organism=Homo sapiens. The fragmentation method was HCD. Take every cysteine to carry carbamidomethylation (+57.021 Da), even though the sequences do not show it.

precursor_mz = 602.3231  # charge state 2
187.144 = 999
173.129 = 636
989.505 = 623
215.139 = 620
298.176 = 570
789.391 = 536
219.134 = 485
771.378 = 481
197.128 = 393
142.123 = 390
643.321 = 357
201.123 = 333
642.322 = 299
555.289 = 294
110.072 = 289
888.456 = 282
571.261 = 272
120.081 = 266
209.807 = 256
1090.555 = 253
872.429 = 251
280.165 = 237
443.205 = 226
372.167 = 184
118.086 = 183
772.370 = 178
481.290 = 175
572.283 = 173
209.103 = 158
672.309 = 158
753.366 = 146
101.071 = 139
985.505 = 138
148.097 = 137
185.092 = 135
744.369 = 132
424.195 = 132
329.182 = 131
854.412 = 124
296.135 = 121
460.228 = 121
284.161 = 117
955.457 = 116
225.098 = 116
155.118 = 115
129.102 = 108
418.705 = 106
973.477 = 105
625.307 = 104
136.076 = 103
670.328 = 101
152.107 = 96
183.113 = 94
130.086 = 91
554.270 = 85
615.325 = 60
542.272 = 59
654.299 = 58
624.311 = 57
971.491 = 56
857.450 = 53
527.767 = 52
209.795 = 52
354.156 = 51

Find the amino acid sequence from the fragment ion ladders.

Precursor m/z 602.3231, charge 2+, neutral mass 1202.632 Da.

y series from the C-terminal end, starting value H2O + H+ (19.018):
y1 118.086: +99.068 = V
y2 219.134: +101.048 = T
y(n) 555.289: +336.155 = an unresolved gap
y(n) 642.322: +87.033 = S
y(n) 789.391: +147.069 = F
y(n) 888.456: +99.065 = V
y(n) 989.505: +101.049 = T
y(n) 1090.555: +101.050 = T
Difference between MH+ and the last y ion: 113.08 = L/I

The b ions, taken from the N-terminus, build up from a proton (1.007):
b2 215.139: +214.132 = a gap that fits L/I + T (order open)
b(n) 857.450: +642.311 = an unresolved gap
b(n) 985.505: +128.055 = Q
(MH+ - H2O) less the final b ion: 200.12 = a gap that fits L/I + S, or T + V (order open)

Across the two ladders, b 857.450 to the complement of y 555.289: 208.09 = a gap that fits A + H (order open)

Together the steps give LTTVFS[208.09]QTV, with each open stretch written as its mass. Each L may be isoleucine.

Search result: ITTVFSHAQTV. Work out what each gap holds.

208.09 = HA (calculated 208.096)
The whole peptide comes to 1202.630 Da, against 1202.632 measured.

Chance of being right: 99%
Matched peaks:
118.086 → y_1
219.134 → y_2
555.289 → y_5
642.322 → y_6
789.391 → y_7
888.456 → y_8
989.505 → y_9
1090.555 → y_10
215.139 → b_2
857.450 → b_8
985.505 → b_9
201.123 → y_2-H2O
329.182 → y_3-H2O
624.311 → y_6-H2O
771.378 → y_7-H2O
772.370 → y_7-NH3
971.491 → y_9-H2O
197.128 → b_2-H2O
298.176 → b_3-H2O
187.144 → a_2
209.103 → int. HA
225.098 → int. SH
296.135 → int. SHA
354.156 → int. FSH-H2O
372.167 → int. FSH
424.195 → int. SHAQ
443.205 → int. FSHA
101.071 → imm(Q)
110.072 → imm(H)
120.081 → imm(F)